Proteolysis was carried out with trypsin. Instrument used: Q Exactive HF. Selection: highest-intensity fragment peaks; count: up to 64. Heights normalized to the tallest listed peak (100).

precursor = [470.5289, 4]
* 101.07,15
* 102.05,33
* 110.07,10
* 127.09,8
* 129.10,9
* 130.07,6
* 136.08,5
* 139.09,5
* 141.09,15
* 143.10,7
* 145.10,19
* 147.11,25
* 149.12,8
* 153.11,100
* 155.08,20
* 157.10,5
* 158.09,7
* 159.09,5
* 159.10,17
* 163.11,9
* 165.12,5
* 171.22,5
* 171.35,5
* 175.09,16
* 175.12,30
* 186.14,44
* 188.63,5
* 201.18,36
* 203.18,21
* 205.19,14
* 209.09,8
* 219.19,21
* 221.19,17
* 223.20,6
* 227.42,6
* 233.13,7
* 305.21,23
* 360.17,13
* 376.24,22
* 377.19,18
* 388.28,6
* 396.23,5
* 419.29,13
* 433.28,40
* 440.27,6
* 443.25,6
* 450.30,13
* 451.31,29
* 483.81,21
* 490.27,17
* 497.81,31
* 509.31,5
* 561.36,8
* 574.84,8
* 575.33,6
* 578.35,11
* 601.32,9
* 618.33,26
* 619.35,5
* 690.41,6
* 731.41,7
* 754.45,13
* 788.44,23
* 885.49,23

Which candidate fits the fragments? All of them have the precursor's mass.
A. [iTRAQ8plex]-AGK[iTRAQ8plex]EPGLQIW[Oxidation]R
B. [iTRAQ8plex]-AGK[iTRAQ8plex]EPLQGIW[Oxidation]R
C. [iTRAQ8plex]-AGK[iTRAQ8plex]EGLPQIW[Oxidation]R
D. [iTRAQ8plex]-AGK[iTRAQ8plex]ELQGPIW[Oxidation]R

A: [iTRAQ8plex]-AGK[iTRAQ8plex]EPGLQIW[Oxidation]R.

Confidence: highly likely, 90%
Fragment matches: 433.28: b3++; 102.05: imm E; 497.81: b4++; 175.12: y1+; 618.33: y4+; 305.21: intact tag; 885.49: y7+; 788.44: y6+; 376.24: b1+; 377.19: y2+; 490.27: y3+; 101.07: imm Q; 360.17: y2-NH3+; 601.32: y4-NH3+; 574.84: b6++; 731.41: y5+; 158.09: y1-NH3+; 443.25: y7++; 159.09: imm W